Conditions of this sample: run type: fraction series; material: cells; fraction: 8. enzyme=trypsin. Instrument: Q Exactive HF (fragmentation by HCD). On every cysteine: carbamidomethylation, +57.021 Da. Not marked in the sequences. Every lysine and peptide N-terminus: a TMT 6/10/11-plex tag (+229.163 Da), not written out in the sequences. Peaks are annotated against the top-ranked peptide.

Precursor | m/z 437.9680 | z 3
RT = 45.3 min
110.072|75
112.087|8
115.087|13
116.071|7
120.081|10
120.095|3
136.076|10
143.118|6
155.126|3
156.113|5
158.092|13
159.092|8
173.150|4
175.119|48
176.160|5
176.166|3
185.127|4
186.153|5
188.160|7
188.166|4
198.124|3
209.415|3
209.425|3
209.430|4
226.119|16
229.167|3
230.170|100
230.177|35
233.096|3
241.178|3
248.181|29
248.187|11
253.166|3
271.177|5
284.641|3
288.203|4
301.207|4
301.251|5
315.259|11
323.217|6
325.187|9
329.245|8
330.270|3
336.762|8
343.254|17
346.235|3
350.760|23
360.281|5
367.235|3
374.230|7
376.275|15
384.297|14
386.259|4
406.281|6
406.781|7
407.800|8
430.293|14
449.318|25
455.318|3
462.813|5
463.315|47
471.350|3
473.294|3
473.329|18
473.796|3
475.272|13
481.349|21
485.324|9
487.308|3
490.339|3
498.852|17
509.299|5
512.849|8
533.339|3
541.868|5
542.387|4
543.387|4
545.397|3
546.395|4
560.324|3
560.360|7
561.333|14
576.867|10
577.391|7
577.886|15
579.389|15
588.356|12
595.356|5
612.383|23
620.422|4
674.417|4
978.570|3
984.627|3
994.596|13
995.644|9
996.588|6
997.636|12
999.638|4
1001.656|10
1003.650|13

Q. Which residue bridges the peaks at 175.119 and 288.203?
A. Gap: 113.084 | Match: leucine or isoleucine (L/I) | Residue mass: 113.084

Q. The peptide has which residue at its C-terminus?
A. Arginine, R.

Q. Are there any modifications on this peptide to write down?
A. No modifications to list.

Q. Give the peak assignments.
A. 230.170 [tag ion], 175.119 [y1], 463.315 [b4 2+], 612.383 [y5], 350.760 [b2 2+], 343.254 [b1], 158.092 [y1-NH3], 315.259 [a1], 325.187 [int(PQV)], 485.324 [y6 2+], 512.849 [b5 2+], 112.087 [Imm-R-NH3], 271.177 [y2-NH3], 595.356 [y5-NH3], 288.203 [y2]

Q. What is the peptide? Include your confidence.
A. LKPQVLR
Match probability: 95%

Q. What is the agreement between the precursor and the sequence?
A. A theoretical m/z of 437.9674 puts the error at +1.4 ppm.

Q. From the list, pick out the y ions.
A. y1, y2, y5 and y6.

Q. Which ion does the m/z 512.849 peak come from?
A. Ion b5 2+ is the peak at m/z 512.849: the first 5 residues (LKPQV), charge 2+.